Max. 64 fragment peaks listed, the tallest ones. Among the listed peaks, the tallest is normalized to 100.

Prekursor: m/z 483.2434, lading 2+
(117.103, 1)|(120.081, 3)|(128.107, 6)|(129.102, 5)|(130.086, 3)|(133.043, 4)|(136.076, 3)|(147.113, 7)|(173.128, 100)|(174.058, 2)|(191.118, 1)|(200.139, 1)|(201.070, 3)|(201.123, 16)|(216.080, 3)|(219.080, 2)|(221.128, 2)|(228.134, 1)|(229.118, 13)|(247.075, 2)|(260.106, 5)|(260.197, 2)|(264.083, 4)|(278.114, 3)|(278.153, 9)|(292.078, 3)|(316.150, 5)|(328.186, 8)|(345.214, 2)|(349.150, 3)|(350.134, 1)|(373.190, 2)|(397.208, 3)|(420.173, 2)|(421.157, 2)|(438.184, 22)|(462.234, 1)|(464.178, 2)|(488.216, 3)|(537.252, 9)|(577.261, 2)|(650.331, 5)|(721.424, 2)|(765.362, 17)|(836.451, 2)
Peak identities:
129.102: y1-18
130.086: y1-17
133.043: immonium C(cam)
147.113: y1
173.128: a2
201.123: b2
229.118: internal ID
260.106: internal VC[Carbamidomethyl]
264.083: internal C[Carbamidomethyl]M-28
278.153: y2
292.078: internal C[Carbamidomethyl]M
316.150: b3
328.186: internal DLV
373.190: internal LVC[Carbamidomethyl]
420.173: y3-18
421.157: y3-17
438.184: y3
488.216: internal DLVC[Carbamidomethyl]
537.252: y4
650.331: y5
765.362: y6
Candidate peptides:
1) SIDLVC[Carbamidomethyl]MK [0.99]
PTMs: carbamidomethylation on C6 | Elemental formula: C40H72N10O13S2 | Share of listed intensity explained: 82% | Cleavages seen: 6 of 7 | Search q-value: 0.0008 | Neutral mass: 964.472 Da | Residues whose order the peaks leave open: S1-I2

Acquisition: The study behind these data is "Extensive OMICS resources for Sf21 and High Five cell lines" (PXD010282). Species listed for the study: Spodoptera frugiperda and Trichoplusia ni. The sample: strain: Sf21; material: cells; extract: tryptic peptides, high pH reversed-phase prefractionated; method: MaxQuant Andromeda peak list, HCD FTMS. Proteins were digested with trypsin. Processing: isotope clusters collapsed and converted to charge 1; other peaks left as measured.